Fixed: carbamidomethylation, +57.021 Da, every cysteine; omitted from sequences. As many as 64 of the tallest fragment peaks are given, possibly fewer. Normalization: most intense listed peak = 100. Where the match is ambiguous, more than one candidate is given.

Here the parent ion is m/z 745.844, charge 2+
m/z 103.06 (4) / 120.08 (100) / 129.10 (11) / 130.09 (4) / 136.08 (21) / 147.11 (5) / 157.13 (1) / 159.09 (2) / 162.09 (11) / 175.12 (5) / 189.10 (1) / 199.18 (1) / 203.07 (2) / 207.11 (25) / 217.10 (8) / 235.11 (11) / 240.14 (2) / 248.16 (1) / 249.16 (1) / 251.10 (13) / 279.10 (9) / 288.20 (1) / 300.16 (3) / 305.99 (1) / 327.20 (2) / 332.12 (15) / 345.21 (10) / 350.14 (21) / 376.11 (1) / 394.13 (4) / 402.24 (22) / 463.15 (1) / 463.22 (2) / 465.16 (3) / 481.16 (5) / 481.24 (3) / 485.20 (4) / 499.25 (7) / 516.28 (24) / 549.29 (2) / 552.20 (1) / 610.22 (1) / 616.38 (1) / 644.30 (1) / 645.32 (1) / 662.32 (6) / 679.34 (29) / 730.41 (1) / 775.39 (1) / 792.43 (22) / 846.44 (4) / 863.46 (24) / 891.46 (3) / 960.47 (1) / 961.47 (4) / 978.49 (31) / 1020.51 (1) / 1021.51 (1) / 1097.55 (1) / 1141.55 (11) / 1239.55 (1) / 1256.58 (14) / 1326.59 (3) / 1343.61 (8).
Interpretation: FSDYDALYNGPTK 0.65; FSDYDAIYNGPTK 0.30
These differ only by I and L, which have the same mass.
Matched peaks, taking the likeliest candidate: immonium F 120.08 | y1-H2O+ 129.10 | y1-NH3+ 130.09 | immonium Y 136.08 | y1+ 147.11 | SD internal 203.07 | a2+ 207.11 | b2-H2O+ 217.10 | b2+ 235.11 | y2+ 248.16 | DY-CO internal 251.10 | DY internal 279.10 | DAL internal 300.16 | y3-H2O+ 327.20 | b3-H2O+ 332.12 | y3+ 345.21 | b3+ 350.14 | DYD internal 394.13 | y4+ 402.24 | YDAL internal 463.22 | DYDA internal 465.16 | SDYD internal 481.16 | y5-NH3+ 499.25 | y5+ 516.28 | b5-H2O+ 610.22 | y6-NH3+ 662.32 | y6+ 679.34 | y7+ 792.43 | y8-NH3+ 846.44 | y8+ 863.46 | y9-NH3+ 961.47 | y9+ 978.49 | y10+ 1141.55 | y11-NH3+ 1239.55 | y11+ 1256.58 | y12-NH3+ 1326.59 | y12+ 1343.61

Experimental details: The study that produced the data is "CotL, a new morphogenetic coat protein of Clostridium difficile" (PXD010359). The sample was sourced from Clostridioides difficile 630. Conditions of this sample: strain: 630; material: spores; extract: total spore proteins, urea 8 M. Enzyme used for proteolysis: trypsin. The peptide ions were fragmented by HCD; the mass spectrometer was Q Exactive HF.